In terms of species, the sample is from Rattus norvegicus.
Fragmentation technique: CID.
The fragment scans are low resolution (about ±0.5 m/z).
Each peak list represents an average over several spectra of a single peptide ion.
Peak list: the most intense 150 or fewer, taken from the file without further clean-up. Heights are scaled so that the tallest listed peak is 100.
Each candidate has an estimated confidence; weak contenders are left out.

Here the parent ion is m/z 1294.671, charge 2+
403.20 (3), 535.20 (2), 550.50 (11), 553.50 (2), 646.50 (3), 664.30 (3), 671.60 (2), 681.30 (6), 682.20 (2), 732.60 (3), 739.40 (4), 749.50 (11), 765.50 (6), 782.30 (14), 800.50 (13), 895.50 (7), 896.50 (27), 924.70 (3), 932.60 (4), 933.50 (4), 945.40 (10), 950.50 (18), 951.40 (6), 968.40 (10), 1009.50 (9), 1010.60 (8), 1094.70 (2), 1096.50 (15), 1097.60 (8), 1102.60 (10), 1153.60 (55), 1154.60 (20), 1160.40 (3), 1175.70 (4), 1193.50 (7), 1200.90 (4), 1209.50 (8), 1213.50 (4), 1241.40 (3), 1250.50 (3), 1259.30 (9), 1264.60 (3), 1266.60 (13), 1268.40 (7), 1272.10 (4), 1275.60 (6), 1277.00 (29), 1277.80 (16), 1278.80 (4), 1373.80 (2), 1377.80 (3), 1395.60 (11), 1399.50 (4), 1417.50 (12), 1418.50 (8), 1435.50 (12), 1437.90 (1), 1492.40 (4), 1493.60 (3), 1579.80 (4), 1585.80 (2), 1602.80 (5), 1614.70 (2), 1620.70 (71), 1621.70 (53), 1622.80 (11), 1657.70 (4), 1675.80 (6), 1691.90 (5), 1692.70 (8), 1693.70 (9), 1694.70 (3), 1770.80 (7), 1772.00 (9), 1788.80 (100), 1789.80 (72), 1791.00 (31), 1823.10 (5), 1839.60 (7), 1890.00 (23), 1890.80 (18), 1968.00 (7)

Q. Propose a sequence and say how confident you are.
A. GLLTGEQTPAPQELGSLFQAFVER - 0.99

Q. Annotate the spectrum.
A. 403.20 y3, 550.50 y4, 681.30 b7-18, 749.50 y6, 782.30 b8-18, 800.50 b8, 896.50 y7, 945.40 y17(2+), 950.50 b10-18, 968.40 b10, 1009.50 y8, 1096.50 y9, 1097.60 y9 isotope, 1102.60 y20(2+), 1153.60 y10, 1154.60 y10 isotope, 1175.70 b12-18, 1193.50 b12, 1209.50 y22(2+), 1266.60 y11, 1377.80 y12-18, 1395.60 y12, 1417.50 b14-18, 1418.50 b14-18 isotope, 1435.50 b14, 1579.80 b16, 1602.80 y14-18, 1620.70 y14, 1621.70 y14 isotope, 1675.80 b17-17, 1691.90 y15, 1692.70 b17, 1693.70 b17 isotope, 1770.80 y16-18, 1772.00 y16-17, 1788.80 y16, 1789.80 y16 isotope, 1890.00 y17, 1890.80 y17 isotope, 1968.00 b19

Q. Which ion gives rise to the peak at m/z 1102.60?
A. mz=1102.60; ion=y20(2+); description=the last 20 residues (GEQTPAPQELGSLFQAFVER), charge 2+